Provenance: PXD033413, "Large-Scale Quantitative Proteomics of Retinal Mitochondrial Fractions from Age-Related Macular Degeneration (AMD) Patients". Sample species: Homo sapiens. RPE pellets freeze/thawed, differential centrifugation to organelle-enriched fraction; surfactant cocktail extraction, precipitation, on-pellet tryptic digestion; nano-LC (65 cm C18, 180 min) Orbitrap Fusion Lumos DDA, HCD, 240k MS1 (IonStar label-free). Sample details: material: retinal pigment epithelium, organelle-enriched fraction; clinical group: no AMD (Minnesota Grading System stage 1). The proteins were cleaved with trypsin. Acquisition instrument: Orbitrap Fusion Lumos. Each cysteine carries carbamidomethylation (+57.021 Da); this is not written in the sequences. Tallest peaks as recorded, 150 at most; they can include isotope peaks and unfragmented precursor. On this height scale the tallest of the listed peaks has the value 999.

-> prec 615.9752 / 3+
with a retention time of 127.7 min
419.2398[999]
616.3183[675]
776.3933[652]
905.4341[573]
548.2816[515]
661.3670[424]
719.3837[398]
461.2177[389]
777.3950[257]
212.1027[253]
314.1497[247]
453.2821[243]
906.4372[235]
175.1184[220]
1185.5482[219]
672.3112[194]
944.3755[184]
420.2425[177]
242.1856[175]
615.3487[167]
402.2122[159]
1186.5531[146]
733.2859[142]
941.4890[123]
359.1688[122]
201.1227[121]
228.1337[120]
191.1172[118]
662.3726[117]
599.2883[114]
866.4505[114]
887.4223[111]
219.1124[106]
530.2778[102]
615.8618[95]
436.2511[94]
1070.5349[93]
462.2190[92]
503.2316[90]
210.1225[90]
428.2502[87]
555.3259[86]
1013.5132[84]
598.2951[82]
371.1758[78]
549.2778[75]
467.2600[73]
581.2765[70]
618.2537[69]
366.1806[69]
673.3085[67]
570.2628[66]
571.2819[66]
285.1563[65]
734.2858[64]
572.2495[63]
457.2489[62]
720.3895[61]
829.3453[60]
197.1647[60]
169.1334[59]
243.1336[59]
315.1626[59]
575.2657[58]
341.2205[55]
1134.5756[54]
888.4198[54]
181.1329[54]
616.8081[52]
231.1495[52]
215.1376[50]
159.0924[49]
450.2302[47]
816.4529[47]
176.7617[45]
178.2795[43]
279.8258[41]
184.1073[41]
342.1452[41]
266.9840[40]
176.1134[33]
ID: KIPNPD(-h2o)FFEDLEPFR, very likely, 85%
Mods: dehydration on D6 | Calculated monoisotopic mass: 1844.9097 Da | Precursor mass error: -3.2 ppm | Matched intensity: 55% | Bond coverage: 9 of 14 | Measured neutral mass: 1844.904 Da
What each peak is:
| m/z | ion |
|---|---|
| 175.1184 | y1 |
| 184.1073 | internal-PN-CO |
| 210.1225 | y3(2+) |
| 212.1027 | internal-PN |
| 215.1376 | internal-LE-CO |
| 242.1856 | b2 |
| 243.1336 | internal-LE |
| 342.1452 | internal-PD(-h2o)F |
| 402.2122 | y3-NH3 |
| 419.2398 | y3 |
| 420.2425 | y3 isotope |
| 436.2511 | b4-NH3 |
| 453.2821 | b4 |
| 503.2316 | y12(3+) |
| 530.2778 | y4-H2O |
| 548.2816 | y4 |
| 618.2537 | internal-PD(-h2o)FFE |
| 661.3670 | y5 |
| 662.3726 | y5 isotope |
| 733.2859 | internal-PD(-h2o)FFED |
| 734.2858 | internal-PD(-h2o)FFED isotope |
| 776.3933 | y6 |
| 777.3950 | y6 isotope |
| 887.4223 | y7-H2O |
| 888.4198 | y7-H2O isotope |
| 905.4341 | y7 |
| 906.4372 | y7 isotope |
| 941.4890 | b8 |
| 1070.5349 | b9 |
| 1185.5482 | b10 |
| 1186.5531 | b10 isotope |